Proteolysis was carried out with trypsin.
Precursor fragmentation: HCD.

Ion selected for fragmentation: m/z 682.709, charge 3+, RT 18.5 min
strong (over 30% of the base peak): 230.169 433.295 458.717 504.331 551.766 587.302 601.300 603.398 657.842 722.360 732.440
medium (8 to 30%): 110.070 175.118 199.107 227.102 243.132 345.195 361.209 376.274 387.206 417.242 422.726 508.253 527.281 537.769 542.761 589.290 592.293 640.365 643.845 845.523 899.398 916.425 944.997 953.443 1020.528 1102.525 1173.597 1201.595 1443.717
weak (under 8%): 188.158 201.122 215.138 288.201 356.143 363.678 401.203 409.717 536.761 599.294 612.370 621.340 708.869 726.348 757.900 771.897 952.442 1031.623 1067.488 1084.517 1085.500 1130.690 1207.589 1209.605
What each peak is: [(376.274, "y1"), (433.295, "y2"), (504.331, "y3"), (603.398, "y4"), (732.440, "y5"), (845.523, "y6"), (1031.623, "y8"), (1130.690, "y9"), (345.195, "b1"), (401.203, "b5++"), (916.425, "b6"), (458.717, "b6++"), (508.253, "b7++"), (1102.525, "b8"), (551.766, "b8++"), (1201.595, "b9"), (601.300, "b9++"), (657.842, "b10++"), (1443.717, "b11"), (722.360, "b11++"), (771.897, "b12++"), (599.294, "b3-NH3"), (899.398, "b6-NH3"), (1084.517, "b8-H2O"), (1085.500, "b8-NH3"), (542.761, "b8-H2O++"), (592.293, "b9-H2O++"), (1173.597, "a9"), (215.138, "LE-CO internal"), (243.132, "LE internal"), (230.169, "cleaved tag")]
Ranked matches:
1) [+229.1629]-DDRGQDVSVLEVAGK[+229.1629] (99%)
Modifications: a TMT 6/10/11-plex tag on the N-terminus and a TMT 6/10/11-plex tag on K15
Formula: C81[13C]8H150N22[15N]2O30
Calculated monoisotopic mass: 2045.1159 Da
Share of listed intensity explained: 70%
Measured neutral mass: 2045.105 Da
Order not fixed by the main ion series: D2-Q5